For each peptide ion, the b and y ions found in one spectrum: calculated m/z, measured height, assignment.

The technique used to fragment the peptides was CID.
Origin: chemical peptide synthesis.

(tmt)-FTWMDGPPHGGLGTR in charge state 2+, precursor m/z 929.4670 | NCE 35
349.191 ... 1 "y7++" | 377.239 ... 5 "b1" |
478.286 ... 3 "b2" | 560.315 ... 3 "y6" |
664.366 ... 7 "b3" | 678.324 ... 2 "b10++" |
697.374 ... 3 "y7" | 706.835 ... 3 "b11++" |
741.351 ... 3 "y14++" | 794.427 ... 3 "y8" |
795.406 ... 7 "b4" | 842.411 ... 2 "b14++" |
891.480 ... 12 "y9" | 910.433 ... 89 "b5" |
948.501 ... 100 "y10" | 967.455 ... 9 "b6" |
1063.528 ... 5 "y11" | 1064.507 ... 2 "b7" |
1194.568 ... 7 "y12" | 1298.619 ... 2 "b9" |
1380.648 ... 3 "y13" | 1481.695 ... 6 "y14"

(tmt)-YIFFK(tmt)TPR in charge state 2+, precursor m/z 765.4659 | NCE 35
272.172 ... 8 "y2" | 365.742 ... 31 "y4++" |
373.219 ... 8 "y3" | 393.234 ... 83 "b1" |
506.318 ... 69 "b2" | 512.811 ... 28 "y6++" |
569.353 ... 17 "y7++" | 579.360 ... 17 "b5++" |
629.884 ... 56 "b6++" | 653.386 ... 42 "b3" |
678.410 ... 25 "b7++" | 730.477 ... 47 "y4" |
800.454 ... 19 "b4" | 877.546 ... 56 "y5" |
1024.614 ... 100 "y6" | 1137.698 ... 92 "y7" |
1157.712 ... 19 "b5" | 1258.760 ... 19 "b6" |
1355.813 ... 25 "b7"

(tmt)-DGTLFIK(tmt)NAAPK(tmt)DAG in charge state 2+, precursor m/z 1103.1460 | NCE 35
345.197 ... 3 "b1" | 402.219 ... 2 "b2" |
503.266 ... 3 "b3" | 616.350 ... 7 "b4" |
617.384 ... 1 "b7++" | 619.361 ... 1 "y4" |
665.398 ... 2 "y9++" | 674.405 ... 2 "b8++" |
709.924 ... 3 "b9++" | 716.414 ... 38 "y5" |
721.940 ... 3 "y10++" | 745.443 ... 3 "b10++" |
763.419 ... 10 "b5" | 787.451 ... 10 "y6" |
795.474 ... 4 "y11++" | 852.016 ... 2 "y12++" |
858.488 ... 29 "y7" | 876.503 ... 8 "b6" |
902.540 ... 2 "y13++" | 931.051 ... 71 "y14++" |
972.531 ... 23 "y8" | 1030.111 ... 100 "b13++" |
1065.630 ... 12 "b14++" | 1233.761 ... 9 "b7" |
1329.789 ... 12 "y9" | 1347.804 ... 7 "b8" |
1418.841 ... 10 "b9" | 1442.873 ... 4 "y10" |
1489.878 ... 26 "b10" | 1589.942 ... 4 "y11" |
1703.026 ... 1 "y12" | 1861.095 ... 3 "y14"

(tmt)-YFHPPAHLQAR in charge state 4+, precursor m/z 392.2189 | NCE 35
175.119 ... 3 "y1" | 244.153 ... 14 "y4++" |
246.156 ... 10 "y2" | 297.172 ... 98 "y8+++" |
312.682 ... 10 "y5++" | 339.184 ... 46 "b3++" |
342.858 ... 4 "y9+++" | 348.201 ... 5 "y6++" |
360.526 ... 21 "b7+++" | 374.215 ... 28 "y3" |
387.710 ... 3 "b4++" | 396.727 ... 13 "y7++" |
398.220 ... 3 "b8+++" | 440.907 ... 7 "b9+++" |
445.254 ... 100 "y8++" | 464.586 ... 3 "b10+++" |
471.755 ... 10 "b6++" | 487.299 ... 14 "y4" |
513.783 ... 3 "y9++" | 540.302 ... 77 "b2" |
596.827 ... 2 "b8++" | 624.358 ... 2 "y5" |
677.361 ... 24 "b3" | 695.395 ... 1 "y6" |
792.448 ... 2 "y7"

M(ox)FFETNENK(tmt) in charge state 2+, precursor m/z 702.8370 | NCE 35
295.111 ... 4 "b2" | 367.206 ... 1 "y4++" |
376.276 ... 24 "y1" | 442.180 ... 9 "b3" |
482.251 ... 1 "y6++" | 490.319 ... 16 "y2" |
555.785 ... 3 "y7++" | 571.222 ... 8 "b4" |
619.361 ... 7 "y3" | 629.319 ... 4 "y8++" |
672.270 ... 100 "b5" | 733.404 ... 10 "y4" |
786.313 ... 3 "b6" | 834.452 ... 15 "y5" |
915.355 ... 13 "b7" | 963.494 ... 11 "y6" |
1029.398 ... 7 "b8" | 1110.563 ... 6 "y7"

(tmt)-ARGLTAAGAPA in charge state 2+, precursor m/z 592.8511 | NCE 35
187.108 ... 26 "y2" | 258.145 ... 1 "y3" |
364.734 ... 2 "b5++" | 386.203 ... 3 "y5" |
400.253 ... 3 "b6++" | 435.772 ... 8 "b7++" |
457.308 ... 3 "b2" | 464.282 ... 32 "b8++" |
499.801 ... 84 "b9++" | 548.327 ... 32 "b10++" |
558.288 ... 2 "y7" | 627.414 ... 2 "b4" |
728.394 ... 2 "y9" | 799.499 ... 3 "b6" |
870.536 ... 7 "b7" | 927.557 ... 9 "b8" |
998.594 ... 100 "b9"

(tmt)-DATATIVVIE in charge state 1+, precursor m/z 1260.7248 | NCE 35
416.234 ... 2 "b2" | 517.282 ... 4 "b3" |
588.319 ... 8 "b4" | 689.367 ... 22 "b5" |
802.451 ... 39 "b6" | 901.519 ... 80 "b7" |
1000.588 ... 100 "b8" | 1113.672 ... 54 "b9"

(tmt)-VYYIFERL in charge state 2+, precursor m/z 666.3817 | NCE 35
288.203 ... 11 "y2" | 329.239 ... 15 "b1" |
417.246 ... 2 "y3" | 492.302 ... 9 "b2" |
502.266 ... 1 "y7++" | 564.314 ... 9 "y4" |
600.834 ... 100 "b7++" | 655.365 ... 12 "b3" |
677.398 ... 4 "y5" | 768.449 ... 29 "b4" |
840.461 ... 11 "y6" | 915.518 ... 16 "b5" |
1003.525 ... 32 "y7" | 1044.560 ... 23 "b6"

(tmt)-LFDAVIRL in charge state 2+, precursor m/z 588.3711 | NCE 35
288.203 ... 2 "y2" | 343.254 ... 13 "b1" |
343.713 ... 3 "y6++" | 401.287 ... 2 "y3" |
490.323 ... 9 "b2" | 500.355 ... 4 "y4" |
522.824 ... 23 "b7++" | 571.393 ... 100 "y5" |
605.350 ... 90 "b3" | 676.387 ... 8 "b4" |
686.420 ... 11 "y6" | 775.455 ... 16 "b5" |
833.488 ... 17 "y7" | 888.539 ... 9 "b6"

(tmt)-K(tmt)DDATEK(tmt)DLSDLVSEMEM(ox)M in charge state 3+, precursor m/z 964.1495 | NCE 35
297.094 ... 4 "y2" | 351.731 ... 8 "b2++" |
409.245 ... 17 "b3++" | 426.136 ... 3 "y3" |
495.287 ... 1 "b5++" | 557.177 ... 6 "y4" |
559.808 ... 4 "b6++" | 587.428 ... 4 "b1" |
686.219 ... 4 "y5" | 702.455 ... 6 "b2" |
738.437 ... 8 "b7++" | 773.251 ... 24 "y6" |
795.951 ... 59 "b8++" | 817.482 ... 17 "b3" |
852.493 ... 18 "b9++" | 872.320 ... 7 "y7" |
886.920 ... 14 "y13++" | 888.519 ... 8 "b4" |
896.009 ... 10 "b10++" | 951.441 ... 3 "y14++" |
953.522 ... 30 "b11++" | 985.404 ... 3 "y8" |
989.567 ... 4 "b5" | 1010.064 ... 41 "b12++" |
1037.483 ... 1 "y16++" | 1059.599 ... 100 "b13++" |
1094.997 ... 13 "y17++" | 1100.431 ... 3 "y9" |
1103.115 ... 13 "b14++" | 1118.609 ... 3 "b6" |
1167.636 ... 18 "b15++" | 1187.463 ... 3 "y10" |
1233.156 ... 34 "b16++" | 1297.677 ... 44 "b17++" |
1300.547 ... 6 "y11" | 1371.195 ... 1 "b18++" |
1772.832 ... 1 "y13"

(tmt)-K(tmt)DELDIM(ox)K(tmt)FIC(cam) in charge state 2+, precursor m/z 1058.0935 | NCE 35
472.251 ... 7 "y5++" | 530.308 ... 5 "b5++" |
586.306 ... 5 "y7++" | 587.428 ... 23 "b1" |
660.368 ... 5 "b7++" | 702.455 ... 88 "b2" |
707.370 ... 2 "y9++" | 764.883 ... 4 "y10++" |
796.459 ... 23 "y4" | 831.498 ... 23 "b3" |
838.997 ... 21 "b8++" | 912.531 ... 55 "b9++" |
943.494 ... 21 "y5" | 944.582 ... 34 "b4" |
969.073 ... 100 "b10++" | 1059.609 ... 34 "b5" |
1171.605 ... 12 "y7" | 1172.693 ... 16 "b6" |
1284.689 ... 7 "y8" | 1319.728 ... 7 "b7" |
1413.732 ... 21 "y9" | 1528.759 ... 5 "y10"

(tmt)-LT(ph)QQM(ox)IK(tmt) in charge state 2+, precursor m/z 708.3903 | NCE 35
343.254 ... 15 "b1" | 376.276 ... 33 "y1" |
489.360 ... 15 "y2" | 524.268 ... 25 "b2" |
636.395 ... 68 "y3" | 652.327 ... 13 "b3" |
764.454 ... 22 "y4" | 780.385 ... 19 "b4" |
892.512 ... 100 "y5" | 927.421 ... 7 "b5" |
1040.505 ... 23 "b6" | 1073.526 ... 6 "y6"

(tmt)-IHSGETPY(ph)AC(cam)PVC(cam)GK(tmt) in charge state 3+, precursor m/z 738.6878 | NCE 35
284.176 ... 2 "b3++" | 297.168 ... 5 "y3++" |
312.687 ... 6 "b4++" | 343.254 ... 4 "b1" |
346.702 ... 1 "y4++" | 376.276 ... 27 "y1" |
377.208 ... 8 "b5++" | 395.228 ... 39 "y5++" |
427.732 ... 4 "b6++" | 433.297 ... 31 "y2" |
475.243 ... 19 "y6++" | 476.258 ... 5 "b7++" |
480.313 ... 8 "b2" | 510.762 ... 3 "y7++" |
567.345 ... 3 "b3" | 593.328 ... 66 "y3" |
597.773 ... 18 "b8++" | 624.367 ... 19 "b4" |
632.277 ... 15 "y8++" | 633.292 ... 29 "b9++" |
680.803 ... 86 "y9++" | 692.396 ... 19 "y4" |
713.307 ... 100 "b10++" | 731.327 ... 7 "y10++" |
753.409 ... 11 "b5" | 761.834 ... 9 "b11++" |
789.449 ... 70 "y5" | 795.848 ... 2 "y11++" |
811.368 ... 35 "b12++" | 824.359 ... 3 "y12++" |
854.457 ... 27 "b6" | 867.875 ... 4 "y13++" |
891.383 ... 15 "b13++" | 919.894 ... 4 "b14++" |
936.405 ... 3 "y14++" | 949.480 ... 14 "y6" |
951.510 ... 4 "b7" | 1020.517 ... 10 "y7" |
1194.539 ... 3 "b8" | 1265.577 ... 7 "b9" |
1360.599 ... 1 "y9" | 1425.607 ... 9 "b10"